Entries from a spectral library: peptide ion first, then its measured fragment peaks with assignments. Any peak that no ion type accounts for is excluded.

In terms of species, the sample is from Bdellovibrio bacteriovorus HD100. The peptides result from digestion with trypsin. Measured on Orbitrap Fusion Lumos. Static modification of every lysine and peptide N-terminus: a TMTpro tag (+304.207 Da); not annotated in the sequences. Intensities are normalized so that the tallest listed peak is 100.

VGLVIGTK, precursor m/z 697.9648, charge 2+
mz:609.389 int:100 y3
mz:673.456 int:92 b4
mz:722.473 int:77 y4
mz:574.388 int:71 b3
mz:404.283 int:63 b1
mz:786.540 int:63 b5
mz:991.646 int:48 y7
mz:461.304 int:33 b2
mz:451.319 int:32 y1
mz:821.539 int:29 y5
mz:376.288 int:27 a1
mz:546.393 int:25 a3
mz:305.214 int:25 intact tag
mz:552.367 int:21 y2
mz:843.561 int:15 b6
mz:645.462 int:11 a4
mz:934.626 int:9 y6
mz:688.960 int:9 precursor-H2O++
mz:944.608 int:8 b7
mz:591.379 int:5 y3-H2O
mz:758.544 int:5 a5
mz:270.181 int:4 int GLV
mz:704.458 int:4 y4-H2O
Estimated confidence: confident, 99%

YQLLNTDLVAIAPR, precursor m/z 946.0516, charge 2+
mz:739.480 int:100 y7
mz:468.277 int:89 b1
mz:596.336 int:74 b2
mz:709.420 int:51 b3
mz:1424.821 int:46 y13 isotope
mz:343.209 int:36 y3
mz:1152.625 int:35 b7
mz:1069.599 int:34 y10
mz:822.507 int:34 b4
mz:1182.681 int:33 y11
mz:440.282 int:30 a1
mz:255.145 int:29 y2-NH3
mz:527.331 int:27 y5
mz:1423.830 int:27 y13
mz:1295.771 int:26 y12
mz:937.546 int:23 precursor-NH3++
mz:272.171 int:22 y2
mz:305.214 int:22 intact tag
Estimated confidence: confident, 99%

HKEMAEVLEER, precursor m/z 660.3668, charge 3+
mz:304.161 int:100 y2
mz:667.872 int:96 b6++
mz:717.405 int:61 b7++
mz:1105.520 int:45 y9
mz:838.463 int:40 b9++
mz:976.476 int:39 y8
mz:645.354 int:38 y5
mz:773.948 int:32 b8++
mz:769.414 int:32 y10++
mz:845.435 int:30 y7
mz:442.273 int:29 b1
mz:603.352 int:22 b5++
mz:567.833 int:22 b4++
mz:305.214 int:21 intact tag
mz:502.312 int:16 b3++
mz:437.791 int:16 b2++
mz:414.277 int:15 a1
Estimated confidence: confident, 99%

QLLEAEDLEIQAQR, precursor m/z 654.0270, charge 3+
mz:546.357 int:100 b2
mz:659.439 int:53 b3
mz:615.356 int:48 y5
mz:433.273 int:46 b1
mz:788.483 int:46 b4
mz:744.396 int:41 y6
mz:502.273 int:36 y4
mz:374.215 int:27 y3
mz:972.507 int:22 y8
mz:1103.587 int:22 b7
mz:857.483 int:18 y7
mz:305.214 int:18 intact tag
mz:859.518 int:13 b5
mz:201.087 int:12 int EA
Estimated confidence: confident, 99%

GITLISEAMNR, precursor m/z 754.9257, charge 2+
mz:491.239 int:100 y4
mz:689.450 int:84 b4
mz:548.373 int:67 a3
mz:1034.528 int:55 y9
mz:576.367 int:45 b3
mz:362.235 int:41 b1
mz:475.319 int:36 b2
mz:305.214 int:35 intact tag
mz:802.533 int:34 b5
mz:820.399 int:34 y7
mz:707.314 int:33 y6
mz:1018.609 int:32 b7
mz:1089.649 int:30 b8
mz:272.135 int:30 y2-NH3
mz:746.413 int:28 precursor-NH3++
mz:745.915 int:28 precursor-H2O++
mz:933.483 int:26 y8
Estimated confidence: confident, 99%

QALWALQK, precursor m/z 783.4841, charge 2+
mz:617.394 int:100 b3
mz:874.509 int:82 b5
mz:451.320 int:81 y1
mz:504.310 int:70 b2
mz:433.273 int:68 b1
mz:803.473 int:65 b4
mz:763.499 int:63 y4
mz:692.462 int:55 y3
mz:579.378 int:50 y2
mz:949.579 int:48 y5
mz:987.594 int:41 b6
mz:305.214 int:38 intact tag
mz:1133.697 int:29 y7
mz:775.477 int:22 a4
mz:1115.655 int:21 b7
mz:1062.661 int:20 y6
mz:589.400 int:18 a3
mz:405.278 int:16 a1
mz:562.353 int:13 y2-NH3
mz:774.976 int:12 precursor-NH3++
mz:476.315 int:11 a2
Estimated confidence: confident, 99%